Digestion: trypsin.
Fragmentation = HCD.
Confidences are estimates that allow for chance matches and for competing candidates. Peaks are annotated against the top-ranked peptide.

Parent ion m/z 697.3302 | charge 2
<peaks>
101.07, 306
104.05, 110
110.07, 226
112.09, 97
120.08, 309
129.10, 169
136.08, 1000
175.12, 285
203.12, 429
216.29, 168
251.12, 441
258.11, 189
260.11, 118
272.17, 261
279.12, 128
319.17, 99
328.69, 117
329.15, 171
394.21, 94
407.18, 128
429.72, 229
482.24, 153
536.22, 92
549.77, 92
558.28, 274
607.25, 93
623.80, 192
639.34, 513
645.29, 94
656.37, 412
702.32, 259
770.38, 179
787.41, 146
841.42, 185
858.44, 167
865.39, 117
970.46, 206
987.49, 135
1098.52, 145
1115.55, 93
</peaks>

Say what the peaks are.
- 175.12: y1 +R
- 272.17: y2 +P
- 656.37: y5 +PMR
- 328.69: y5++
- 787.41: y6 +M
- 394.21: y6++
- 858.44: y7 +A
- 429.72: y7++
- 987.49: y8 +E
- 1115.55: y9 +Q
- 558.28: y9++
- 623.80: y10++ +M
- 279.12: b2 +FM
- 407.18: b3 +Q
- 536.22: b4 +E
- 607.25: b5 +A
- 639.34: y5-NH3
- 770.38: y6-NH3
- 841.42: y7-NH3
- 970.46: y8-NH3
- 1098.52: y9-NH3
- 549.77: y9-NH3++
- 251.12: a2
- 258.11: internal QE
- 260.11: internal MQ
- 329.15: internal QEA
- 101.07: imm Q
- 104.05: imm M
- 112.09: imm R-NH3
- 120.08: imm F

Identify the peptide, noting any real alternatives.
FMQEAMPMRPR (99%)

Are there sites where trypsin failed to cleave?
No, none.

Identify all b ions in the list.
b2, b3, b4 and b5.

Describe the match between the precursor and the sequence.
The error is -0.4 ppm relative to the theoretical m/z of 697.3305.

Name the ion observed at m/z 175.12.
Assignment for m/z 175.12: y1, i.e. the last residue (R), charge 1+.